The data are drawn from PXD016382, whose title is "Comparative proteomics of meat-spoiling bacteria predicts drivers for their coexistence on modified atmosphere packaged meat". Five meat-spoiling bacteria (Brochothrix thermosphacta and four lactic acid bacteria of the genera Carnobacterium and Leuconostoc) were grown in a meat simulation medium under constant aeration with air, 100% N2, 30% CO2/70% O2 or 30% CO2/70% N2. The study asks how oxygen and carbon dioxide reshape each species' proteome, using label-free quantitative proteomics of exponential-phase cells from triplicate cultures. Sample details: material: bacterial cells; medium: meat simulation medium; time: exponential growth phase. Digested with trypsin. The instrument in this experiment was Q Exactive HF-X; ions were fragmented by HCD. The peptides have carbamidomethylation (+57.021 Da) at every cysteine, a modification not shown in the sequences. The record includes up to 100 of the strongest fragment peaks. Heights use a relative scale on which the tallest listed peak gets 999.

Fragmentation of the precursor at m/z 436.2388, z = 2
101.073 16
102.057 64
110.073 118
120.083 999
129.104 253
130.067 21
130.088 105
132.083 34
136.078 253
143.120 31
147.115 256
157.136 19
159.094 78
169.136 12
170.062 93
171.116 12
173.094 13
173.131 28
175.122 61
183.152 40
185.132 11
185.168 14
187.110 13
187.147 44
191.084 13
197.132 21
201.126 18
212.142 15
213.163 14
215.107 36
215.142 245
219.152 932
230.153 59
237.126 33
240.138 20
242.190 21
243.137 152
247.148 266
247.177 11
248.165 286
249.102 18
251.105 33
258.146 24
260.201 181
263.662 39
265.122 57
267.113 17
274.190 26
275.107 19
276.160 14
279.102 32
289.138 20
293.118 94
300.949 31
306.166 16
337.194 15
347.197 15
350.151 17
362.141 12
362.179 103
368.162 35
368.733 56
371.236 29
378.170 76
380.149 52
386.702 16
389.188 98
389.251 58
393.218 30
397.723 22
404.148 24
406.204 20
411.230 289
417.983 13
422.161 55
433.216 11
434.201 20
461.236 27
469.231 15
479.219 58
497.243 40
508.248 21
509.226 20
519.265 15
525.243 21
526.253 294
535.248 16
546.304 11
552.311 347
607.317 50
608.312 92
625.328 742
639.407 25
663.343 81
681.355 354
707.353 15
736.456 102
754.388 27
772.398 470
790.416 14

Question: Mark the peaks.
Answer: immonium F = 120.08, y1-H2O = 129.10, y1-NH3 = 130.09, immonium Y = 136.08, y1 = 147.12, int(VD-CO) = 187.11, int(VD) = 215.11, a2 = 219.15, y2-H2O = 230.15, int(YT-CO) = 237.13, b2 = 247.15, y2 = 248.17, int(DY-CO) = 251.11, int(YT) = 265.12, int(DY) = 279.10, int(DYT-H2O) = 362.14, int(FVD) = 362.18, int(VDY) = 378.17, int(DYT) = 380.15, y6++ = 386.70, y3-H2O = 393.22, y3 = 411.23, int(VDYT) = 479.22, y4-H2O = 508.25, int(FVDY) = 525.24, y4 = 526.25, y5-H2O = 607.32, y5 = 625.33, b6-H2O = 707.35, y6-H2O = 754.39, y6 = 772.40

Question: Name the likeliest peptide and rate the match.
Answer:
- VFVDYTK (0.99)

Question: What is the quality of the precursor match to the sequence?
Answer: The m/z should be 436.2316 in theory, so the error is +16.4 ppm.